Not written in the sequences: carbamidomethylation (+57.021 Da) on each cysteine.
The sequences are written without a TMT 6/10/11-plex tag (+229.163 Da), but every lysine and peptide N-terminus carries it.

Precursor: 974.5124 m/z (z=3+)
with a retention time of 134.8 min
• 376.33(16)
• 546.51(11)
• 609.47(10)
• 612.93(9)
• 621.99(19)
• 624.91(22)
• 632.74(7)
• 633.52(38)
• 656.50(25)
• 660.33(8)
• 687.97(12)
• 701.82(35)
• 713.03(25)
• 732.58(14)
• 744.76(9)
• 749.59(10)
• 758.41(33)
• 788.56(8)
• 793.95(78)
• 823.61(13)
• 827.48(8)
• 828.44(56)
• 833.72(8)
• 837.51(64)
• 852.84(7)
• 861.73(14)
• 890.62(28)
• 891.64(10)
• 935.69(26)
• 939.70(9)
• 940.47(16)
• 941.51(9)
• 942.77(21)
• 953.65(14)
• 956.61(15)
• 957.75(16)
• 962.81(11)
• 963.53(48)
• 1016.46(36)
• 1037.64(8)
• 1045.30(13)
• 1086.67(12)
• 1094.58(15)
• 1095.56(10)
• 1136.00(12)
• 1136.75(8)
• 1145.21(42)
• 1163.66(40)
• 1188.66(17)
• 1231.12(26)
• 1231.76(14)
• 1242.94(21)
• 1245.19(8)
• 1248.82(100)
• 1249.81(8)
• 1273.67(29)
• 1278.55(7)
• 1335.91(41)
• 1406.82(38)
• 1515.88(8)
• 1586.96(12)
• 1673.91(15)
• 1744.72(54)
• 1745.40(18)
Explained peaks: y1 +K = 376.33 | y3 +GL = 546.51 | y4 +S = 633.52 | y5 +V = 732.58 | y6 +T = 833.72 | y7 +G = 890.62 | y8 +F = 1037.64 | y10 +PN = 1248.82 | y10 2+ = 624.91 | y11 +S = 1335.91 | y12 +A = 1406.82 | b3 +LHE = 609.47 | b6 +PYA = 940.47 | b9 2+ +SSQ = 621.99 | b10 2+ +C = 701.82 | b11 +I = 1515.88 | b11 2+ = 758.41 | b12 +A = 1586.96 | b12 2+ = 793.95 | b13 +S = 1673.91 | b13 2+ = 837.51 | b16 2+ +PNF = 1016.46 | b17 2+ +G = 1045.30 | b19 2+ +TV = 1145.21 | b20 2+ +S = 1188.66 | b22 2+ +GL = 1273.67 | y10-NH3 = 1231.76 | b11-H2O 2+ = 749.59 | b13-H2O 2+ = 828.44 | a8 or b18-H2O 2+ = 1086.67 | y7 13C = 891.64 | b6 13C = 941.51 | y10 13C = 1249.81
First choice: LHEPYASSQCIASPNFGTVSGLK
Assignment confidence: 0.99
Also possible: none
Modified residues: only the fixed ones | Monoisotopic mass: 2920.5159 Da | Precursor mass error: -0.2 ppm | Share of listed intensity explained: 62% | Protein: Centriolar coiled-coil protein of 110 kDa (CCP110, O43303) | Protein positions: 504-526 | Organism: Homo sapiens | Observed mass: 2920.515 Da

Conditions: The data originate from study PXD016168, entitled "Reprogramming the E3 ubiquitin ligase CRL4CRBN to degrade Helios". The sample comes from Homo sapiens. Recorded for this sample: run type: fraction series; strain: Jurkat; material: cells; health: T-cell acute lymphoblastic leukemia cell line; time: 4 hours; tmt channels: vehicle (DMSO) x3, ALV1 1 µM, ALV2 1 µM; fraction: 16. Proteolysis was carried out with trypsin. Measured on Orbitrap Fusion Lumos (CID). Fragment masses are of low resolution, good to about 0.5 m/z.